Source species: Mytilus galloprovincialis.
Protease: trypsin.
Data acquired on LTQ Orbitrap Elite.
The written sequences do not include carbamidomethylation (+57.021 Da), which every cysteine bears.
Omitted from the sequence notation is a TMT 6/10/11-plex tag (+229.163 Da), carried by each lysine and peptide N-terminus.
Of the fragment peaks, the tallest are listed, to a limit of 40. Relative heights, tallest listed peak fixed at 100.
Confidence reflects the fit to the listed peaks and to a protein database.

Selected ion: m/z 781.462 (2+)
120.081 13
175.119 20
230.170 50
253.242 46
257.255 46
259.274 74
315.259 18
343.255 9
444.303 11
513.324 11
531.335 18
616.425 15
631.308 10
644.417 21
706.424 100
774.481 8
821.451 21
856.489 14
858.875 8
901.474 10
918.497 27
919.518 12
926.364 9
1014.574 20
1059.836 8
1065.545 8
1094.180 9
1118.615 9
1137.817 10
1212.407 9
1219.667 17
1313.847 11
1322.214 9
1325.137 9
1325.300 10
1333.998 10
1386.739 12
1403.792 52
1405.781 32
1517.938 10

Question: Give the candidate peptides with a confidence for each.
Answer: LTSLPN[Deamidated]GTFLIR, high, 99%

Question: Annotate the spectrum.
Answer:
175.119 y1
706.424 y6
821.451 y7
918.497 y8
1118.615 y10
1219.667 y11
343.255 b1
444.303 b2
531.335 b3
644.417 b4
856.489 b6
1014.574 b8
901.474 y8-NH3
513.324 b3-H2O
315.259 a1
616.425 a4
631.308 int. PN[Deamidated]GTFL
120.081 F immonium
230.170 intact tag

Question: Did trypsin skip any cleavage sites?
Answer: No, none.